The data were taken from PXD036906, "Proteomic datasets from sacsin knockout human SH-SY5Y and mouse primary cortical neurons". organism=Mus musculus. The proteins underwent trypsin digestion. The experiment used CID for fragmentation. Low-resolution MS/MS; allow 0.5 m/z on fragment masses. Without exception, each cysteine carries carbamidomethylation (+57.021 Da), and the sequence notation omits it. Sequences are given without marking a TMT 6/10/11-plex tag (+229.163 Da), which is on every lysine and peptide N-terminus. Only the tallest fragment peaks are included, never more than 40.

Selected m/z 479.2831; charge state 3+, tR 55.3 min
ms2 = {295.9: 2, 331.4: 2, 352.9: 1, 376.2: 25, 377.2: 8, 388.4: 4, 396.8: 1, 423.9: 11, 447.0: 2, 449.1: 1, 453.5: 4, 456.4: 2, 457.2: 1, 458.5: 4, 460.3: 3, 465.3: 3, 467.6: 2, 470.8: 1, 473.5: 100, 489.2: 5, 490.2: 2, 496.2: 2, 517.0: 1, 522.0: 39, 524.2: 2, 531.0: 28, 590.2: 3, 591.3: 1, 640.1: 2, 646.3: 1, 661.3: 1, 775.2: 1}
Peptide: TNQMAATIK - confident, 99%
Calculated monoisotopic mass: 1434.8270 Da; Mass error: +0.3 ppm; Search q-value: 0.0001; Source protein: Protein RUFY3 (Rufy3, Q9D394); Position in protein: 433-441; Taxon: Mus musculus; Order not fixed by the main ion series: T1-N2, Q3-A6
Peak labels: 376.2 is y1+ +K | 489.2 is y2+ +I | 590.2 is y3+ +T | 496.2 is y7++ | 531.0 is b8++ | 465.3 is b7-H2O++ | 522.0 is b8-H2O++ | 423.9 is b6++ or y6-NH3++ | 473.5 is parent-H2O+++ | 377.2 is y1+ 13C | 591.3 is y3+ 13C